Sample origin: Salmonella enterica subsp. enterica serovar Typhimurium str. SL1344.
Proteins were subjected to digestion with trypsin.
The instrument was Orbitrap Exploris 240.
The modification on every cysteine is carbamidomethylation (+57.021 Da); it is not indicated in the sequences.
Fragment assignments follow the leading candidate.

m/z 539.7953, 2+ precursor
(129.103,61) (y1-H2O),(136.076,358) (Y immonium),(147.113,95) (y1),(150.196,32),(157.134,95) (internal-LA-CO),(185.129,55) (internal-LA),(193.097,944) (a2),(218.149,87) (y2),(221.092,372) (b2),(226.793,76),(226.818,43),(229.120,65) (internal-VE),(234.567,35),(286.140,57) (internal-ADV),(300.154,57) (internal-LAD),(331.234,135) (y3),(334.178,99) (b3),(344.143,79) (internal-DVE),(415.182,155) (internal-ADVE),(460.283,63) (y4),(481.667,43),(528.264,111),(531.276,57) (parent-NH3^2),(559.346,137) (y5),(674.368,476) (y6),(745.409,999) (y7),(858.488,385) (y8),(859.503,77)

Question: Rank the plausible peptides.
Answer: GYLADVELAK
Certainty: 0.99
Other contenders: none found

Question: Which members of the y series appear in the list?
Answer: y1, y2, y3, y4, y5, y6, y7 and y8.

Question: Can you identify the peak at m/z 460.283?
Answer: The ion y4 gives the peak at m/z 460.283; it corresponds to the last 4 residues (ELAK), charge 1+.